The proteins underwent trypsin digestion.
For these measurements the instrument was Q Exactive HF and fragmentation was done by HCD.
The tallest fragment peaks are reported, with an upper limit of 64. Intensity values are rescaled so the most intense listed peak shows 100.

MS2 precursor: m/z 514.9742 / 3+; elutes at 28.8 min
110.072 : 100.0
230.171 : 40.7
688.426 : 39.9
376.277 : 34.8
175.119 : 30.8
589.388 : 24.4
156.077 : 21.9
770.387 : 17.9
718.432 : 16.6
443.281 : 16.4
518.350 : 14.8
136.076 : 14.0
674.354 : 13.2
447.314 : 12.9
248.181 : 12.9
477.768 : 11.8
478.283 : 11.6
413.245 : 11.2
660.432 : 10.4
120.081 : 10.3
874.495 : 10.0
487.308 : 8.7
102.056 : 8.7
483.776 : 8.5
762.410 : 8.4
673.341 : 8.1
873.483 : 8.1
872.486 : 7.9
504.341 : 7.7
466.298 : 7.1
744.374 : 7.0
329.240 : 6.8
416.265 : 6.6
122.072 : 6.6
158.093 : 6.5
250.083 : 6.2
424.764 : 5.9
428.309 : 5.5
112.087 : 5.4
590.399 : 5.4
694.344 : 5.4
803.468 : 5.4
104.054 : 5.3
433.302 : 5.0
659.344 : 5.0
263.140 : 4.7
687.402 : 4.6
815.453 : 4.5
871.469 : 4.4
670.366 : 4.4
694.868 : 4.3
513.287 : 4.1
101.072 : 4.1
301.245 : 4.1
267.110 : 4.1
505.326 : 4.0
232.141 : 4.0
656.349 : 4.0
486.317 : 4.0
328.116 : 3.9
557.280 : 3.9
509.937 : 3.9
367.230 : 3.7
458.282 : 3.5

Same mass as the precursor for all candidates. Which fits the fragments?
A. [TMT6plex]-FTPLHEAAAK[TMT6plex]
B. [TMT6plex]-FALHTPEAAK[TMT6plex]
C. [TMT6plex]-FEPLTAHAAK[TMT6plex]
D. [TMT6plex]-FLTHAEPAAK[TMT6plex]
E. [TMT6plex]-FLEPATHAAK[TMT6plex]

The peptide is [TMT6plex]-FTPLHEAAAK[TMT6plex] (A). b and y ions matched to peaks: 10 for A, 4 for B, 4 for C, 4 for D and 4 for E.

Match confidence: secure
Identified fragments:
102.06	imm. E
110.07	imm. H
120.08	imm. F
230.17	whole tag
267.11	internal HE
376.28	y1
413.25	b5^2+
447.31	y2
477.77	b6^2+
478.28	b2
513.29	b7^2+
518.35	y3
589.39	y4
660.43	a4
688.43	b4
718.43	y5